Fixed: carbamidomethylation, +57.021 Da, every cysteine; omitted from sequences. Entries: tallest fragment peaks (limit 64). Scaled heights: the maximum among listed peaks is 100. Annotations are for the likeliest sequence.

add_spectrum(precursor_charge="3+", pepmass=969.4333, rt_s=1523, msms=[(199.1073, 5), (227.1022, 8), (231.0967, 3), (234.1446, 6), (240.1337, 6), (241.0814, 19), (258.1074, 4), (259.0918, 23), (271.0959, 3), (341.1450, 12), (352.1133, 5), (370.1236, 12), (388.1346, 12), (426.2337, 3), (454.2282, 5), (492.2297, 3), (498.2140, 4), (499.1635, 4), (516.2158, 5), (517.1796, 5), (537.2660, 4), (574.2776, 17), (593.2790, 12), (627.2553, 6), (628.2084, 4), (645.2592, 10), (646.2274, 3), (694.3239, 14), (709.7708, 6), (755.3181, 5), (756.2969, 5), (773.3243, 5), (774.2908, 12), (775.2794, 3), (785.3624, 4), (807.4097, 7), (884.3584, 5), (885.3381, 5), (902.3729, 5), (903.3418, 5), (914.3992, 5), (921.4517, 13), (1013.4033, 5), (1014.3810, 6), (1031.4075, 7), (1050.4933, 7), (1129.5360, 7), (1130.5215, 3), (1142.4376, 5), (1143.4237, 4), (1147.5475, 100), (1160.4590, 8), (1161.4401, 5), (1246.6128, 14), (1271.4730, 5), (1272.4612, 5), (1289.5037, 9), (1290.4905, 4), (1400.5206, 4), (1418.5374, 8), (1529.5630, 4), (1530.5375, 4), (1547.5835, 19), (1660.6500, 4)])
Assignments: y(2) +SK at 234.14 | y(4) +EE at 492.23 | y(5) +T at 593.28 | y(6) +T at 694.32 | y(7) +L at 807.41 | y(8) +N at 921.45 | y(9) +E at 1050.49 | y(10) +P at 1147.55 | y(10)++ at 574.28 | y(11) +V at 1246.61 | b(6) at 773.32 | b(7) +E at 902.37 | b(8) +E at 1031.41 | b(8)++ at 516.22 | b(9) +E at 1160.46 | b(10) +E at 1289.50 | b(10)++ at 645.26 | b(11) +E at 1418.54 | b(11)++ at 709.77 | b(12) +E at 1547.58 | b(12)++ at 774.29 | y(10)-H2O at 1129.54 | y(10)-NH3 at 1130.52 | b(2)-H2O at 240.13 | b(4)-H2O at 498.21 | b(5)-H2O at 627.26 | b(6)-H2O at 755.32 | b(6)-NH3 at 756.30 | b(7)-H2O at 884.36 | b(7)-NH3 at 885.34 | b(8)-H2O at 1013.40 | b(8)-NH3 at 1014.38 | b(9)-H2O at 1142.44 | b(9)-NH3 at 1143.42 | b(10)-NH3 at 1272.46 | b(11)-H2O at 1400.52 | b(12)-H2O at 1529.56 | int PE-CO at 199.11 | int PE at 227.10 | int TE at 231.10 | int EE-H2O at 241.08 | int EQ at 258.11 | int EE at 259.09 | int PEN at 341.15 | int EEE-H2O at 370.12 | int EEE at 388.13 | int PENL at 454.23 | int EEEE at 517.18
ID: EKEEEQEEEEEEIVPENLTTEESK
ID confidence: 99%
PTMs: none; Elemental formula: C119H188N28O56; Monoisotopic mass: 2905.2724 Da; Precursor error: +2.0 ppm; Share of listed intensity explained: 88%; Cleavages seen: 16 of 23; From protein: p101/acidic basic repeat antigen (ABRA, Q9NIH1); Residues whose order the peaks leave open: E1-Q6, S23-K24

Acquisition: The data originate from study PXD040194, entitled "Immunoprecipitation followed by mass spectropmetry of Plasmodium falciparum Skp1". Source species: Plasmodium falciparum 3D7. The protease here was trypsin. Fragmentation by HCD; spectra measured on Q Exactive HF.